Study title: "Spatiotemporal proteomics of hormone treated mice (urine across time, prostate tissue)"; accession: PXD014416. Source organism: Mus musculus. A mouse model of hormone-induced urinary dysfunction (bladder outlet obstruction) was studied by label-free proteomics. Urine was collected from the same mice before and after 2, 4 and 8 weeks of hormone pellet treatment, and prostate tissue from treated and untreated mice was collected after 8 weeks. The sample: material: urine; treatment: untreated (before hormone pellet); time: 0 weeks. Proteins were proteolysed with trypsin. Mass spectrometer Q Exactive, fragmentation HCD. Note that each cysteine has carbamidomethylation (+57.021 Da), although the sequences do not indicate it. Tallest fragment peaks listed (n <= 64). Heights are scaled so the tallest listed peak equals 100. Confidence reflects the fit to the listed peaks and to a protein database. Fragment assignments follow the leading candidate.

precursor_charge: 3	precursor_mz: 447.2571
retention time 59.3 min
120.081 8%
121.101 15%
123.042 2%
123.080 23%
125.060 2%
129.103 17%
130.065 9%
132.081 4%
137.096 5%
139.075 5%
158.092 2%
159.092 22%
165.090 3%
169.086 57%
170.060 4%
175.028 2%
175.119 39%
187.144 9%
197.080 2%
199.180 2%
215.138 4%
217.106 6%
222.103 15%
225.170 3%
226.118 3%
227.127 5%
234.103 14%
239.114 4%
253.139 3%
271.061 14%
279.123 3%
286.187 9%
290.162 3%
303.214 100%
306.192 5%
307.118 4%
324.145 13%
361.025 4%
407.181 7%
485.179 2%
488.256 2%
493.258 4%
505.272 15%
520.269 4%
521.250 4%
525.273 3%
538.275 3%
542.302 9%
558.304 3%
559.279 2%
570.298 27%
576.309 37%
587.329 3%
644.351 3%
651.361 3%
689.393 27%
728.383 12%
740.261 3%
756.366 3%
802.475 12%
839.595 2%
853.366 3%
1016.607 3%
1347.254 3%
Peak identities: 175.12 y1, 303.21 y2, 505.27 y4, 253.14 y4++, 576.31 y5, 689.39 y6, 802.48 y7, 1016.61 y9, 324.15 b2, 538.28 b4, 651.36 b5, 158.09 y1-NH3, 286.19 y2-NH3, 558.30 y5-H2O, 559.28 y5-NH3, 407.18 b3-H2O, 520.27 b4-H2O, 187.14 internal TI-CO, 215.14 internal TI, 239.11 internal HT, 159.09 immonium W
Putative IDs:
1) WHTIILASDKR, probability 0.90
Mods: none
Elemental formula: C61H98N18O16
Calculated monoisotopic mass: 1338.7408 Da
Precursor mass error: +6.4 ppm
Bond coverage: 7 of 10
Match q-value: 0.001
Precursor neutral mass: 1338.749 Da
Specificity: one end was not made by the enzyme
Stretches of unproven order: W1-H2, T3-I4, S8-D9